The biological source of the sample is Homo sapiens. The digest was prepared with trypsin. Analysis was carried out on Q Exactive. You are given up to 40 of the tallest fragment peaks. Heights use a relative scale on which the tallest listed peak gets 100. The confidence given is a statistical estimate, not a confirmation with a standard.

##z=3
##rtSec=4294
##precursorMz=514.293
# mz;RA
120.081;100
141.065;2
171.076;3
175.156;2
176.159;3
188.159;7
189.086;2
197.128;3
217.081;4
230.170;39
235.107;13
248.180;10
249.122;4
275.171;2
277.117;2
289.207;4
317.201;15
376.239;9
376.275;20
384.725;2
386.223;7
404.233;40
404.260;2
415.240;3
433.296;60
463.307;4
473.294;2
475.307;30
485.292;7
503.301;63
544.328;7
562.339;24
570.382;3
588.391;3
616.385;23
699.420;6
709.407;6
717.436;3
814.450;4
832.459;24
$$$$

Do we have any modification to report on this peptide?
Yes, the peptide bears a TMT 6/10/11-plex tag on the N-terminus and a TMT 6/10/11-plex tag on K10.

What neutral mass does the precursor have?
1539.857 Da, where the mass equals 3 times (m/z − 1.00728).

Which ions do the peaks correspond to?
376.275 [y1 +K[TMT6plex]], 433.296 [y2 +G], 562.339 [y3 +E], 709.407 [y4 +F], 317.201 [b1 +[TMT6plex]-S], 404.233 [b2 +S], 503.301 [b3 +V], 616.385 [b4 +L], 717.436 [b5 +T], 832.459 [b6 +D], 544.328 [y3-H2O], 386.223 [b2-H2O], 485.292 [b3-H2O], 699.420 [b5-H2O], 814.450 [b6-H2O], 289.207 [a1], 376.239 [a2], 475.307 [a3], 588.391 [a4], 189.086 [int(TD-CO)], 217.081 [int(TD)], 249.122 [int(FE-CO)], 277.117 [int(FE)], 120.081 [Imm-F], 230.170 [cleaved tag]

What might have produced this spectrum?
[TMT6plex]-SSVLTDFEGK[TMT6plex] - 0.99

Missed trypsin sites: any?
No, none.

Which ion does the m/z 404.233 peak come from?
The peak at m/z 404.233 is the ion b2, which here means the first 2 residues (SS), charge 1+.

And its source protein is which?
Zinc finger protein 185 (ZNF185, O15231), residues 468 to 477.

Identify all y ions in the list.
y1, y2, y3 and y4.